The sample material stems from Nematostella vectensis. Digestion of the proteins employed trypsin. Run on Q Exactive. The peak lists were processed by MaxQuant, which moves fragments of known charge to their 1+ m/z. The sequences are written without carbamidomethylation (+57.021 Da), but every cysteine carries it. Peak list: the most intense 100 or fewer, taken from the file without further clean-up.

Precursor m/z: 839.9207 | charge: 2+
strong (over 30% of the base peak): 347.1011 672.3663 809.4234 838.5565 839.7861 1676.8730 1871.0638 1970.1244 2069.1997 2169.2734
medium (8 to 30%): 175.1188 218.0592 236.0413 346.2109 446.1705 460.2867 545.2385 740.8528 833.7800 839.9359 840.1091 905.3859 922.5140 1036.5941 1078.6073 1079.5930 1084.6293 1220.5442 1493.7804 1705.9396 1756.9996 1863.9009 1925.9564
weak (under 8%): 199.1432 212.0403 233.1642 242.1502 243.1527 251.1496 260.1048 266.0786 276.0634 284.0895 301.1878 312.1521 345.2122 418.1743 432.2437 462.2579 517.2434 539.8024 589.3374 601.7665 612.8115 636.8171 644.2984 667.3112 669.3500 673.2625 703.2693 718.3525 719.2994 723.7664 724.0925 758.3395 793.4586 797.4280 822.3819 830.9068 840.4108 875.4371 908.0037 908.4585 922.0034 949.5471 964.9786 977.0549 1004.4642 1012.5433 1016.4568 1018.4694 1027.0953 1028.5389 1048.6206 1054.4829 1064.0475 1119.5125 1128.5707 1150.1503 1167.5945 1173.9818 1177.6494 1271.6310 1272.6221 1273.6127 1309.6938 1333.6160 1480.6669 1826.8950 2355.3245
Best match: VVFLTDESHDEFIK
Match probability: 0.90
Alternatives: none in contention
Molecular formula: C77H115N17O25
Monoisotopic mass: 1677.8250 Da
Bonds covered: 6 of 13
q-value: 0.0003
Measured neutral mass: 1677.827 Da
Fragment assignments: 875.44 y7, 1004.46 y8, 1119.51 y9, 1220.54 y10, 1333.62 y11, 667.31 y11++, 1480.67 y12, 740.85 y12++, 199.14 b2, 346.21 b3, 601.77 y10-H2O++, 830.91 prec-H2O++